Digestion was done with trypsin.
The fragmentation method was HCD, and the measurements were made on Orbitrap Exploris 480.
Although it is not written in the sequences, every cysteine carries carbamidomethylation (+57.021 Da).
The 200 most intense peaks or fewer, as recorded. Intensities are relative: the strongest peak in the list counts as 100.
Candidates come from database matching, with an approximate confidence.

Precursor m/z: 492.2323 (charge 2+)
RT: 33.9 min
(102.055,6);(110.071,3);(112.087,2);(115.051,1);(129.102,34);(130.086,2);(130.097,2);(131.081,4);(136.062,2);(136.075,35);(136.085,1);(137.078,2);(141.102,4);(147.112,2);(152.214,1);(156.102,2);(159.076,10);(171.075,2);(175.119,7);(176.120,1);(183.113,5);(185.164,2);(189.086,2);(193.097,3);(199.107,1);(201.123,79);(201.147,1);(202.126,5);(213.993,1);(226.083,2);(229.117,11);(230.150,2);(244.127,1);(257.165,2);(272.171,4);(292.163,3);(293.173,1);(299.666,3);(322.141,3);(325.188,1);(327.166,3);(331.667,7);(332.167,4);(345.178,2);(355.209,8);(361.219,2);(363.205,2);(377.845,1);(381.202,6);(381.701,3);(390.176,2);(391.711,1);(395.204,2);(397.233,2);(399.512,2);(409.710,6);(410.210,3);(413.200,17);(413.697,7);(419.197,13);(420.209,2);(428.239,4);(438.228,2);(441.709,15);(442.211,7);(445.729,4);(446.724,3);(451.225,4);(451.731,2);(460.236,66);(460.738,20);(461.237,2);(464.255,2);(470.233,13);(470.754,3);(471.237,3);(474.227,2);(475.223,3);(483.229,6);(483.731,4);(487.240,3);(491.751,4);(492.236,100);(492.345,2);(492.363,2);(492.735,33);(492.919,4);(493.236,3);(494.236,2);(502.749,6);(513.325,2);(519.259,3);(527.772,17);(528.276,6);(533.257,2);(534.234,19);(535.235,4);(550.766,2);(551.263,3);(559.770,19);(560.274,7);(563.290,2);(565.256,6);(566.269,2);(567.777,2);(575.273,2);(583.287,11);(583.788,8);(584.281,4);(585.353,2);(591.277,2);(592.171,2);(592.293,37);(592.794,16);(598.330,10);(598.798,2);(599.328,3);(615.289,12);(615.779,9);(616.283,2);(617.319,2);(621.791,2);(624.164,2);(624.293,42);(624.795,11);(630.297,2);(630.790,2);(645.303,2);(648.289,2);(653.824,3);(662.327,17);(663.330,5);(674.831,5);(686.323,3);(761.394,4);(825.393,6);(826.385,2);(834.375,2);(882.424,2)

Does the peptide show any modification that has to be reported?
The answer is yes: oxidation on M6.

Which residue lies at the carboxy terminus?
Arginine, symbol R.

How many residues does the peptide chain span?
Length: 8 residues.

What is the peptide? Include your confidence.
TGYKDM(ox)PR
Est. probability: 99%

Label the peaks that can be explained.
175.119  y1 +R
272.171  y2 +P
534.234  y4 +DM(ox)
662.327  y5 +K
331.667  y5²⁺
825.393  y6 +Y
413.200  y6²⁺
882.424  y7 +G
441.709  y7²⁺
159.076  b2 +TG
322.141  b3 +Y
565.256  b5 +KD
355.209  y3-CH4SO
470.233  y4-CH4SO
598.330  y5-CH4SO
645.303  y5-NH3
299.666  y5-CH4SO²⁺
761.394  y6-CH4SO
381.202  y6-CH4SO²⁺
409.710  y7-CH4SO²⁺
131.081  a2
460.236  precursor-CH4SO²⁺
483.229  precursor-H2O²⁺
492.236  precursor²⁺
112.087  imm(R-NH3)
136.075  imm(Y)
137.078  imm(Y) isotope
176.120  y1 isotope
332.167  y5²⁺ isotope
381.701  y6-CH4SO²⁺ isotope
410.210  y7-CH4SO²⁺ isotope
442.211  y7²⁺ isotope
460.738  precursor-CH4SO²⁺ isotope
461.237  precursor-CH4SO²⁺ 2nd isotope
471.237  y4-CH4SO isotope
483.731  precursor-H2O²⁺ isotope
492.735  precursor²⁺ isotope
493.236  precursor²⁺ 2nd isotope
535.235  y4 isotope
599.328  y5-CH4SO isotope
663.330  y5 isotope

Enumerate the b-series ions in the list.
b2, b3 and b5.

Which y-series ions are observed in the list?
y1, y2, y4, y5, y6 and y7.

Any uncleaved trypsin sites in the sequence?
n = 1; after K4.